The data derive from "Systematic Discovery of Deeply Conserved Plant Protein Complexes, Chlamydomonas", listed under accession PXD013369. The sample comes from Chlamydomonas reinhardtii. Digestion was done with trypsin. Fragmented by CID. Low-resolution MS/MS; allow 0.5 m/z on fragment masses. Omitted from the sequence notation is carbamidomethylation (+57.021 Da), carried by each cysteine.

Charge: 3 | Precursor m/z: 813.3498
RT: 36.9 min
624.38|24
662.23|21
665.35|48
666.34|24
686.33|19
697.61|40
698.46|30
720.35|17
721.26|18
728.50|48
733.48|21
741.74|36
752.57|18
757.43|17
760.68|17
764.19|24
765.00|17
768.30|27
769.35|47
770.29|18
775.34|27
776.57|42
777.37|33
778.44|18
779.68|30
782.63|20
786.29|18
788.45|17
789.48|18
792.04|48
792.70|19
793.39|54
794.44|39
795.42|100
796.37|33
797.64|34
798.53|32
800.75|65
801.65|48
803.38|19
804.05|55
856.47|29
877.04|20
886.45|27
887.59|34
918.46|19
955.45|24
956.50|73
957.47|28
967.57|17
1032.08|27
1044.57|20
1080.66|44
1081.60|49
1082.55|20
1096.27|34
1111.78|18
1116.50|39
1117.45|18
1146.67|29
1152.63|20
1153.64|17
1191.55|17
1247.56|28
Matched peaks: y7 956.50 | y6 793.39 | y5 665.35 | y8 1116.50 | b13 2+ 741.74 | b18 2+ 1096.27 | b15 2+ 887.59 | b19 2+ 1146.67 | y7 M+1 957.47 | y9 1247.56 | b8 886.45 | y6-H2O 775.34 | b17 2+ 1032.08 | b9-H2O 955.45 | y5 M+1 666.34 | b12 2+ 662.23 | y14 2+ 877.04 | b10 1044.57 | b6 686.33 | y8 M+1 1117.45 | b7 757.43 | b16 2+ 967.57 | b11 1191.55
Candidate: SKELLDAESAM[+15.9949]MCYQCEQTK
Chance of being right: 0.90
Close rivals: SKELLDAESAMM[+15.9949]CYQCEQTK [0.05]
The doubt is over which residue is modified.
Share of listed intensity explained: 35%
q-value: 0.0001
Stretches of unproven order: S1-D6, S9-A10